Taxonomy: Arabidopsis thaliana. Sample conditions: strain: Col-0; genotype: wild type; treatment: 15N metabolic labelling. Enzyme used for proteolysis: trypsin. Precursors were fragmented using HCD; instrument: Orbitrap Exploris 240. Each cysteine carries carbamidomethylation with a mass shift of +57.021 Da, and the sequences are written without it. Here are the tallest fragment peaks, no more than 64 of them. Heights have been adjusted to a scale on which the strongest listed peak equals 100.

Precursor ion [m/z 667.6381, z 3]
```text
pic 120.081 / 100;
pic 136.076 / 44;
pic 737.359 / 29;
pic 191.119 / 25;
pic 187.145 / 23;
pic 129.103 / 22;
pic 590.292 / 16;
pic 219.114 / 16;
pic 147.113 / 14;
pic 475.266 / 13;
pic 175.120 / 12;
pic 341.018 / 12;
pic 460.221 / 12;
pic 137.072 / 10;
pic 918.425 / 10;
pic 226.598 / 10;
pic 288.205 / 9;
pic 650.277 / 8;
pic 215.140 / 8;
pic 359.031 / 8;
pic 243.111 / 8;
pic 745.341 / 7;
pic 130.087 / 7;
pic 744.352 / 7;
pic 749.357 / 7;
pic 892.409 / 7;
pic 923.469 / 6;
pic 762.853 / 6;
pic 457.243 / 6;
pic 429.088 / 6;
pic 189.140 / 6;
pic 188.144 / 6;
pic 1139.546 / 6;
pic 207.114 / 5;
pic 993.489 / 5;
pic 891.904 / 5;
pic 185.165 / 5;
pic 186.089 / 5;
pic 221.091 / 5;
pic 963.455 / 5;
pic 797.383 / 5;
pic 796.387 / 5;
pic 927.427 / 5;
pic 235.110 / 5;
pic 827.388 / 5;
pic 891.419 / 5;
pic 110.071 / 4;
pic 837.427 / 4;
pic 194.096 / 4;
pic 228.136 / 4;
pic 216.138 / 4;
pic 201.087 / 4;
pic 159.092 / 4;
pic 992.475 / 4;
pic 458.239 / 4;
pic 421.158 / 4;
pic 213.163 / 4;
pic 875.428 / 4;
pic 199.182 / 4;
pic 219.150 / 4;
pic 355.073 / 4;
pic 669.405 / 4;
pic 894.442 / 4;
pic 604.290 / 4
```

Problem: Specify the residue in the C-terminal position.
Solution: K = lysine.

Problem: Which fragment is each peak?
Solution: 147.113 [y1] | 650.277 [y6] | 749.357 [y7] | 992.475 [y9] | 1139.546 [y10] | 762.853 [y14(2+)] | 827.388 [y15(2+)] | 891.904 [y16(2+)] | 927.427 [y17(2+)] | 219.114 [b2] | 129.103 [y1-H2O] | 130.087 [y1-NH3] | 918.425 [y17-H2O(2+)] | 191.119 [a2] | 120.081 [imm. F] | 892.409 [y16(2+) M+1]

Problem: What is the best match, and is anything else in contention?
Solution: FAEEANAEFDKVGEDAMK - high

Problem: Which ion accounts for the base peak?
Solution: At m/z 120.081 the ion is imm. F, which denotes the immonium ion of phenylalanine.

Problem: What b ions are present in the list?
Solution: b2.

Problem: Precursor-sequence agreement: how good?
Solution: The expected m/z is 667.6351, making the error +4.6 ppm.

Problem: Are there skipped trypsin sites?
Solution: 1 missed: after K11.